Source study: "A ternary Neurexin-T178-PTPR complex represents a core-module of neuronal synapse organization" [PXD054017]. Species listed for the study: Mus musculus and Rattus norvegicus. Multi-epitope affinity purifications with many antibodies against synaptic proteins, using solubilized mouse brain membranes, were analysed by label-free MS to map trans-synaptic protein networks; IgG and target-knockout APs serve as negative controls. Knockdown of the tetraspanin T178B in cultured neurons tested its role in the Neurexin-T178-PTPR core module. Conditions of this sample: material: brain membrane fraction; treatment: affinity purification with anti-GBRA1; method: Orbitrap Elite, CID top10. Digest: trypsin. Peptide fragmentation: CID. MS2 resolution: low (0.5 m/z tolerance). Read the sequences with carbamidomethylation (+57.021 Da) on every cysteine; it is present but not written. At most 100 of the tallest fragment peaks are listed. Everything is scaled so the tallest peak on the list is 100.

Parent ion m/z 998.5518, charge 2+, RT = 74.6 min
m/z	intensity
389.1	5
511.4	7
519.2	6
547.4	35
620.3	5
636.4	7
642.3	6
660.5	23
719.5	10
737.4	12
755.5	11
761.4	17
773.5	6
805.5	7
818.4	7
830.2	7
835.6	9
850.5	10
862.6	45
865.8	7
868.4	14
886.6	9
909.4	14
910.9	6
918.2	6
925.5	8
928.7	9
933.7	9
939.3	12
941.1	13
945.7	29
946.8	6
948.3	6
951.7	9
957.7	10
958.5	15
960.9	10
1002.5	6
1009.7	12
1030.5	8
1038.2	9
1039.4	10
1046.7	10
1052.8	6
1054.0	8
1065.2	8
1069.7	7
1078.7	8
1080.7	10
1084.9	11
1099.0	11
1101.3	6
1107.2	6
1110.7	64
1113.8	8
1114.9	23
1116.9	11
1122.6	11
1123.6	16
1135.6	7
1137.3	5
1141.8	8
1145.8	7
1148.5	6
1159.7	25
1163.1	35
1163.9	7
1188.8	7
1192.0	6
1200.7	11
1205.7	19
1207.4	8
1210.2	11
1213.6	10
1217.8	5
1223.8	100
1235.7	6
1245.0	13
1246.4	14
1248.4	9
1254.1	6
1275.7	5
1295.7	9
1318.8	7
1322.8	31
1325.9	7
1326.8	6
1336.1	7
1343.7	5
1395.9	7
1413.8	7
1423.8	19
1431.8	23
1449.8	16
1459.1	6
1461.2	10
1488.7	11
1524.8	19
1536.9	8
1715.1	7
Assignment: TSLGITTVLTM[+15.9949]TTLSTIAR
Confidence in the match: almost certain
Also possible: none
Modified residues: oxidation on M11
Formula: C85H154N22O30S
Precursor error: -1.6 ppm
Bond coverage: 12 of 18
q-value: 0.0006
Precursor neutral mass: 1995.089 Da
Order not fixed by the main ion series: S2-I5, T16-R19
Marked peaks:
- 547.4: y5
- 660.5: y6 +L
- 761.4: y7 +T
- 862.6: y8 +T
- 1009.7: y9 +M[+15.9949]
- 1110.7: y10 +T
- 1223.8: y11 +L
- 1322.8: y12 +V
- 1423.8: y13 +T
- 1524.8: y14 +T
- 948.3: y18 2+
- 773.5: b8
- 886.6: b9 +L
- 1235.7: b12 +TM[+15.9949]T
- 1449.8: b14 +TL
- 1536.9: b15 +S
- 1205.7: y11-H2O
- 755.5: b8-H2O
- 1217.8: b12-H2O
- 1318.8: b13-H2O
- 1431.8: b14-H2O